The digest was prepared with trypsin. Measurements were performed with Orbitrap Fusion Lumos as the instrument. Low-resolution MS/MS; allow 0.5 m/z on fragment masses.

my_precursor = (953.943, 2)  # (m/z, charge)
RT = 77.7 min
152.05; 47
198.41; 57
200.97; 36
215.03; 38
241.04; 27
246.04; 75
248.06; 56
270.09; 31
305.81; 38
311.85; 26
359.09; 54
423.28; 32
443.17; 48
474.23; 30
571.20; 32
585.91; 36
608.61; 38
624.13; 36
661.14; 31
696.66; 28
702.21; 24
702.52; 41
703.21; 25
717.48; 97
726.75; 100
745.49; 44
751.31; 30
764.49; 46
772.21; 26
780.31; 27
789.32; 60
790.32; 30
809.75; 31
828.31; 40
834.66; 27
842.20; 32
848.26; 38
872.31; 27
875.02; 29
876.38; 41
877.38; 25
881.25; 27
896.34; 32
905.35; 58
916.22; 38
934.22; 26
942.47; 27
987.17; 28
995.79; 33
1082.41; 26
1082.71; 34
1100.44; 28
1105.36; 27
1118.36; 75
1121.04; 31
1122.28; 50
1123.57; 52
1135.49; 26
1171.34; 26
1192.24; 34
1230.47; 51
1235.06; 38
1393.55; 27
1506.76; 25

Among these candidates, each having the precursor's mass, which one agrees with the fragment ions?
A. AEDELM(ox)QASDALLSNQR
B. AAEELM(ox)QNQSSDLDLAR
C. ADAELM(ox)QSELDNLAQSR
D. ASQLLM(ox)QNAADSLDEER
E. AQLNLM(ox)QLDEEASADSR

B, which is AAEELM(ox)QNQSSDLDLAR. Matched fragment ions of the b and y series: 2 for A, 11 for B, 1 for C, 4 for D and 0 for E.

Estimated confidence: 99%
Explained peaks: 246.04 (y2) | 359.09 (y3) | 474.23 (y4) | 702.21 (y6) | 789.32 (y7) | 876.38 (y8) | 1393.55 (y12) | 1506.76 (y13) | 661.14 (b6) | 772.21 (b7-NH3) | 1100.44 (y10-H2O or b10-H2O) | 1118.36 (y10 or b10) | 790.32 (y7 M+1) | 877.38 (y8 M+1)